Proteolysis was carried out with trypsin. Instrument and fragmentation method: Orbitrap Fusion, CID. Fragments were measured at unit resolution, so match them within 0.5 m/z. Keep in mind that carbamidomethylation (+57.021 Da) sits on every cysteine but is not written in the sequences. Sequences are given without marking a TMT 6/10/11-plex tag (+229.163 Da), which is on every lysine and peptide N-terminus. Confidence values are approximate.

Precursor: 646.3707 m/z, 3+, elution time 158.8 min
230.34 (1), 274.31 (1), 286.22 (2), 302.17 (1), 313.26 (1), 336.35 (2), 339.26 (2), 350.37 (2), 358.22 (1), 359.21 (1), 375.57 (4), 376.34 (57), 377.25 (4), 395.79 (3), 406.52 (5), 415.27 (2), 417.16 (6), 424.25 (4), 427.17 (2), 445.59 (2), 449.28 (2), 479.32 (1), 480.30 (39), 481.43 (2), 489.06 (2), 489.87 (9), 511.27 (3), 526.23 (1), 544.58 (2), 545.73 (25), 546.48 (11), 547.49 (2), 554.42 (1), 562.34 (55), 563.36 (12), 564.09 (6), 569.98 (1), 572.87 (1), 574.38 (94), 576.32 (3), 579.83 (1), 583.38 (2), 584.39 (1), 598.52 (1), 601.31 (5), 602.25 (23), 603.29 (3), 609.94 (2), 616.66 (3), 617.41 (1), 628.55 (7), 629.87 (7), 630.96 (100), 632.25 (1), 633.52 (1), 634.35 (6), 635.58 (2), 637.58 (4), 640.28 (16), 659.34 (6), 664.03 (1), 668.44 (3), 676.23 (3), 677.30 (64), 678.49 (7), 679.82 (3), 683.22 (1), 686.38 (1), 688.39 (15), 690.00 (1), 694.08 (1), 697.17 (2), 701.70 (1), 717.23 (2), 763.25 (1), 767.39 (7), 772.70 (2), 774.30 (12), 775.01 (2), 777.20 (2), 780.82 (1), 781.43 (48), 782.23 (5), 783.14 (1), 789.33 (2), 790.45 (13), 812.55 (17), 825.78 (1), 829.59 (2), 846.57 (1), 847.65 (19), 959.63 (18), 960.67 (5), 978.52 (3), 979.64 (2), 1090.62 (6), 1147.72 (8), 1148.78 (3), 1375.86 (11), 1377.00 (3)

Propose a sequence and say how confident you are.
TSALPLFMGIDWK
Certainty: near certain
Close rivals: none found

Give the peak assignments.
* 376.34 = y1 +K
* 562.34 = y2 +W
* 677.30 = y3 +D
* 790.45 = y4 +I
* 395.79 = y4 2+
* 847.65 = y5 +G
* 424.25 = y5 2+
* 978.52 = y6 +M
* 489.87 = y6 2+
* 668.44 = y9 2+ +PLF
* 602.25 = b4
* 812.55 = b6 +PL
* 959.63 = b7 +F
* 480.30 = b7 2+
* 1090.62 = b8 +M
* 545.73 = b8 2+
* 1147.72 = b9 +G
* 574.38 = b9 2+
* 630.96 = b10 2+ +I
* 1375.86 = b11 +D
* 688.39 = b11 2+
* 781.43 = b12 2+ +W
* 829.59 = y5-H2O
* 377.25 = y1 isotope
* 603.29 = b4 isotope
* 678.49 = y3 isotope
* 960.67 = b7 isotope
* 979.64 = y6 isotope
* 1148.78 = b9 isotope
* 1377.00 = b11 isotope

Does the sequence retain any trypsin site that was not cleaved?
No.

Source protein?
Uncharacterized protein (PAPYR_4673, A0ABQ8UJH8), residues 289 to 301 (other genes whose proteins hold it: 1).

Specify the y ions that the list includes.
y1, y2, y3, y4, y5, y6 and y9.